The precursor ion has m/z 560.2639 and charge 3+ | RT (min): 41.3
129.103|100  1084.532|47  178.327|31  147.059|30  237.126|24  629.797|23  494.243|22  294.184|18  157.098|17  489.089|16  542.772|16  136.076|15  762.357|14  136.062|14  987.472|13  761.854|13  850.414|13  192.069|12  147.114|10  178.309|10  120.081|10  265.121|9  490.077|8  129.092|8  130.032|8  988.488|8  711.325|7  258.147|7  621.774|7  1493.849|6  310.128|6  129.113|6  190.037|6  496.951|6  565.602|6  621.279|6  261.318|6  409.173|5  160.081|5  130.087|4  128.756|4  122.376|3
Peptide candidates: {"GVTYC(+71.04)PHC(+71.04)DGPLFK": "almost certain, 99%"}
Monoisotopic mass: 1677.7643 Da; Error: +3.3 ppm; Bond coverage: 8 of 13; Residues the ladder does not order: G1-V2, C8-L12
Annotated peaks: [(147.11, "y1+"), (294.18, "y2+"), (850.41, "y7+"), (987.47, "y8+"), (494.24, "y8++"), (1084.53, "y9+"), (542.77, "y9++"), (629.80, "y10++"), (711.33, "y11++"), (761.85, "y12++"), (157.10, "b2+"), (258.15, "b3+"), (130.09, "y1-NH3+"), (621.28, "y10-NH3++"), (129.10, "a2+"), (237.13, "internal-TY-CO"), (265.12, "internal-TY"), (120.08, "immonium F"), (136.08, "immonium Y"), (762.36, "y12++ 13C")]

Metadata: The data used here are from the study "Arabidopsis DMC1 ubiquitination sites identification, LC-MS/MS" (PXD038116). Sample conditions: organism: Arabidopsis thaliana; material: recombinant DMC1 protein purified from Escherichia coli; treatment: in vitro ubiquitination assay. Proteins were subjected to digestion with trypsin. MS instrument: Orbitrap Fusion Lumos.